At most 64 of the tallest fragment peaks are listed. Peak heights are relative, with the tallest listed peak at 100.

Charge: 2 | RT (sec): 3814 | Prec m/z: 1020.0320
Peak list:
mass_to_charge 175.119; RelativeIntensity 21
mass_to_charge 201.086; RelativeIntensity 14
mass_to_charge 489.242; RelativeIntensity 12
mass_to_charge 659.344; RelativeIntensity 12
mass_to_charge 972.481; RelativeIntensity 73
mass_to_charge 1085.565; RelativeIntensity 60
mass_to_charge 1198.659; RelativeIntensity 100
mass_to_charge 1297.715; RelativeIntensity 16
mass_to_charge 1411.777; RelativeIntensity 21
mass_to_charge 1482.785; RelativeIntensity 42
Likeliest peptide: VAEEQANVLIQNAAVQADR, almost certain
Modified residues: none; Matched intensity: 100%; Precursor neutral mass: 2038.049 Da
Matched peaks:
| m/z | ion |
|---|---|
| 175.119 | y1 |
| 201.086 | internal AE |
| 489.242 | y4 |
| 659.344 | y6 |
| 972.481 | y9 |
| 1085.565 | y10 |
| 1198.659 | y11 |
| 1297.715 | y12 |
| 1411.777 | y13 |
| 1482.785 | y14 |

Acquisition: Species: Microbacterium sp. Conditions of this sample: strain: HG3. The sample was digested using trypsin. Mass spectrometer used: Q Exactive HF.